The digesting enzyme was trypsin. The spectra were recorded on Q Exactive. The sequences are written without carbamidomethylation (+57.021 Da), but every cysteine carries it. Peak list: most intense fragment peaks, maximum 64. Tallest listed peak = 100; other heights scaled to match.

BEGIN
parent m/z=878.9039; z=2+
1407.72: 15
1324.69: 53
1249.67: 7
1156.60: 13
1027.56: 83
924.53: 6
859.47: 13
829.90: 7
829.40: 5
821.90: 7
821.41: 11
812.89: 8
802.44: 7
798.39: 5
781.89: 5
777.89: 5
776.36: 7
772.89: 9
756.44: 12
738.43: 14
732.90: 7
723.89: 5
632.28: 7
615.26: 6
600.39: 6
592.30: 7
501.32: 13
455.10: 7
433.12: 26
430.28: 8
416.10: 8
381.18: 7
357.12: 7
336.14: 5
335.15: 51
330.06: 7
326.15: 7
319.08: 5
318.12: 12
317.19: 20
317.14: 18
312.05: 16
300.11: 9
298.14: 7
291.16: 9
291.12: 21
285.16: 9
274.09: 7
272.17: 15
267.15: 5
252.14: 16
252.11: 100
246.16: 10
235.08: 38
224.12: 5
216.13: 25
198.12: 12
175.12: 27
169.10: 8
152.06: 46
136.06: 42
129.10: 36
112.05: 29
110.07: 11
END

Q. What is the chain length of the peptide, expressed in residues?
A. It has 17 residues.

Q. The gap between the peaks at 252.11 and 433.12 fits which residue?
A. The gap is 181.01, which matches threonine (T) with phosphorylation, residue mass 181.01.

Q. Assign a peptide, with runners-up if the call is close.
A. NHT(+79.97)PAEPAGPITTASGR, probability 99%

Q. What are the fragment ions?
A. imm H at 110.07, int PA at 169.10, y1 at 175.12, a2 at 224.12, b2-NH3 at 235.08, b2 at 252.11, int PAE at 298.14, int HT(+79.97) at 319.08, b3-H3PO4 at 335.15, b3-NH3 at 416.10, b3 at 433.12, y6 at 592.30, b6-H3PO4 at 632.28, y16-H3PO4(2+) at 772.89, y8 at 802.44, y16-H2O(2+) at 812.89, y9 at 859.47, y11 at 1027.56, y12 at 1156.60, y14 at 1324.69, y15-H3PO4 at 1407.72

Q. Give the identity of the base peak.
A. m/z 252.11 corresponds to b2, i.e. the first 2 residues (NH), charge 1+.

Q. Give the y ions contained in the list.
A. y1, y6, y8, y9, y11, y12 and y14.

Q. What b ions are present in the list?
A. b2 and b3.

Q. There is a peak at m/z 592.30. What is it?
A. m/z: 592.30 | Ion: y6 | Description: the last 6 residues (TTASGR), charge 1+